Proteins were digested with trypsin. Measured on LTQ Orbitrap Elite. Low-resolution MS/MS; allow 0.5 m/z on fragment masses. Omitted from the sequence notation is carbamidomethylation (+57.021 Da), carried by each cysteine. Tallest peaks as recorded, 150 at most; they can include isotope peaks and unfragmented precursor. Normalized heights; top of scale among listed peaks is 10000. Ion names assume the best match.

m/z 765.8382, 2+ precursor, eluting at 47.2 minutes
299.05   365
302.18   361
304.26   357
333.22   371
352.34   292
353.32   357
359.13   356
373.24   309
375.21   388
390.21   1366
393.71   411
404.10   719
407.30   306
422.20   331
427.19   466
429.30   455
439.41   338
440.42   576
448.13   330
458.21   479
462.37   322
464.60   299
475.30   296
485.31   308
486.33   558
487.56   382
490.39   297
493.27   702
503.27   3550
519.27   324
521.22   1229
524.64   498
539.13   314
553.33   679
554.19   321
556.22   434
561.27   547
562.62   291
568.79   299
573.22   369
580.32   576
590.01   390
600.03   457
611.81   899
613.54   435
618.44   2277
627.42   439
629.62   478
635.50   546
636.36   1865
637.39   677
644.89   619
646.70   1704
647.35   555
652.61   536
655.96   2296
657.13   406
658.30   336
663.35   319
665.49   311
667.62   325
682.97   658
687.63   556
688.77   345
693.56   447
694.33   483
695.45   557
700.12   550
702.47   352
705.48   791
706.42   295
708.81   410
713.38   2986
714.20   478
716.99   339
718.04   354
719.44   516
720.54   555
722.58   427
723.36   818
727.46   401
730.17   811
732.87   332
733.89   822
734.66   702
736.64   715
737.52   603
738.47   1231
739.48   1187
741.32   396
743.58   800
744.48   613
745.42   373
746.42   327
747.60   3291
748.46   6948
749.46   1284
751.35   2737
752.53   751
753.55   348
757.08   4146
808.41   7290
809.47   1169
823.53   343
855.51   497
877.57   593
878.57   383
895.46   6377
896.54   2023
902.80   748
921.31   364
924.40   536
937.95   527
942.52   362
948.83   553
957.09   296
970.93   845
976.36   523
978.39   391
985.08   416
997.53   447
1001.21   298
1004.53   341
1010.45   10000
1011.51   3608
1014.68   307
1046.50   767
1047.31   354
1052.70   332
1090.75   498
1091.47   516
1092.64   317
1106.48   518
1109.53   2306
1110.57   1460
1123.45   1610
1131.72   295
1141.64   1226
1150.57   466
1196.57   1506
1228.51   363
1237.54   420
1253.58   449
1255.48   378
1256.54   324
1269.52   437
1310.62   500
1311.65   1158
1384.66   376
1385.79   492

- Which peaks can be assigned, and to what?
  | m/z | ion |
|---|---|
| 390.21 | y3 +NEK |
| 553.33 | y4 +Y |
| 751.35 | y6 +PT |
| 808.41 | y7 +G |
| 895.46 | y8 +S |
| 1010.45 | y9 +D |
| 1109.53 | y10 +V |
| 1196.57 | y11 +S |
| 1253.58 | y12 +G |
| 1310.62 | y13 +G |
| 655.96 | y13++ |
| 422.20 | b5 |
| 521.22 | b6 +V |
| 723.36 | b8 +DS |
| 978.39 | b11 +GPT |
| 1141.64 | b12 +Y |
| 1255.48 | b13 +N |
| 1384.66 | b14 +E |
| 373.24 | y3-NH3 |
| 1091.47 | y10-H2O |
| 503.27 | b6-H2O |
| 1123.45 | b12-H2O |
| 1237.54 | b13-H2O |
| 493.27 | a6 |
| 636.36 | b7 or y5-H2O |
| 757.08 | prec-H2O++ |
| 554.19 | y4 isotope |
| 752.53 | y6 isotope |
| 809.47 | y7 isotope |
| 896.54 | y8 isotope |
| 1011.51 | y9 isotope |
| 1092.64 | y10-H2O isotope |
| 1110.57 | y10 isotope |
| 1256.54 | b13 isotope |

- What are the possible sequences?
  GYGGSVDSGPTYNEK 0.99

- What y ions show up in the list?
  y3, y4, y6, y7, y8, y9, y10, y11, y12 and y13.